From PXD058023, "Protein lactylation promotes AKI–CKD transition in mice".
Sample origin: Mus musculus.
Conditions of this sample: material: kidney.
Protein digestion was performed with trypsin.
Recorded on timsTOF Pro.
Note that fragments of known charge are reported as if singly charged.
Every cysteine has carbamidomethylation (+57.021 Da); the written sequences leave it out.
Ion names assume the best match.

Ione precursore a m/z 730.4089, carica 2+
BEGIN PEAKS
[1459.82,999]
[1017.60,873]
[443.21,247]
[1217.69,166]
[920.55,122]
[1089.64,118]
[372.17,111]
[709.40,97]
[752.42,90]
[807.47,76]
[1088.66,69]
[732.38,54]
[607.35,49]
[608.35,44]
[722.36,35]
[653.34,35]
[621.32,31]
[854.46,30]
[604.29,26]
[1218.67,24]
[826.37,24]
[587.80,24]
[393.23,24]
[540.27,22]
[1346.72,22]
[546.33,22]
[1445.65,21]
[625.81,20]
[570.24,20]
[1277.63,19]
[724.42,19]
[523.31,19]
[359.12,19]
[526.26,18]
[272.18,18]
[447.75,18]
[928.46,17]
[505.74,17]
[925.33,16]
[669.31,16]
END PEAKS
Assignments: y3 +AFR 393.23, y4 +K(hib) 607.35, y6 +VT 807.47, y7 +L 920.55, y8 +P 1017.60, y9 +A 1088.66, y10 +E 1217.69, y11 +E 1346.72, b3 +LEE 372.17, b4 +A 443.21, b5 +P 540.27, b6 +L 653.34, b7 +V 752.42, a7 724.42, precursor 1459.82
Sequence: LEEAPLVTK(hib)AFR
Chance of being right: 90%
Alternative assignments: -
Chemical formula: C67H110N16O20
Theoretical neutral mass: 1458.8082 Da
Mass error: -3.4 ppm
Explained intensity: 79%
Bonds covered: 9 of 11
Source protein: Tether containing UBX domain for GLUT4 (Aspscr1, Q8VBT9)
Residues: 362-373
Taxon: Mus musculus
Measured neutral mass: 1458.803 Da
Order not shown by the fragments: A10-R12